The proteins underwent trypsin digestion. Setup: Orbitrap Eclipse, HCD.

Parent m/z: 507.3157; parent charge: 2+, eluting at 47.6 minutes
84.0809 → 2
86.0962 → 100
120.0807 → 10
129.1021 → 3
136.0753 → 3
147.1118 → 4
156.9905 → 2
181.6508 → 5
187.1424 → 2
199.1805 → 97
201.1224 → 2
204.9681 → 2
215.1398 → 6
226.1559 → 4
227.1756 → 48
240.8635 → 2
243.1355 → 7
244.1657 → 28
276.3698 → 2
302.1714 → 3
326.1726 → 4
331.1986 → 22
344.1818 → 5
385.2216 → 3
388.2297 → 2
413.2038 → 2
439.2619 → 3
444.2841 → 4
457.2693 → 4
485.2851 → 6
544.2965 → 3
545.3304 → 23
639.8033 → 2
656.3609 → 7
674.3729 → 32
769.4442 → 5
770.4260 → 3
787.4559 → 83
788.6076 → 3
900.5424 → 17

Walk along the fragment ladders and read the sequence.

The neutral mass is 1012.617 Da for the 2+ precursor at m/z 507.3157.

y-ion series, C-terminus onward, starting at 19.018 (water plus a proton):
y1 147.1118: +128.0940 = K
y2 244.1657: +97.0539 = P
y3 331.1986: +87.0329 = S
y4 444.2841: +113.0855 = L/I
y5 545.3304: +101.0463 = T
y6 674.3729: +129.0425 = E
y7 787.4559: +113.0830 = L/I
y8 900.5424: +113.0865 = L/I
Gap from the last y ion to MH+: 113.08 = L/I

The matching peptide is LLLETISPK; 1012.617 Da is its calculated mass. The steps do not tell L from I, so the letters chosen there are not shown by the ladders.

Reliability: 99%
Fragment assignments: 84.08 = imm. K-NH3, 86.10 = imm. L/I, 129.10 = y1-H2O, 147.11 = y1, 187.14 = internal TI-CO, 199.18 = a2, 201.12 = internal IS, 215.14 = internal TI, 226.16 = y2-H2O, 227.18 = b2, 243.14 = internal LE, 244.17 = y2, 302.17 = internal TIS, 326.17 = internal LET-H2O, 331.20 = y3, 344.18 = internal LET, 444.28 = y4, 457.27 = internal LLET, 545.33 = y5, 656.36 = y6-H2O, 674.37 = y6, 769.44 = y7-H2O, 770.43 = y7-NH3, 787.46 = y7, 900.54 = y8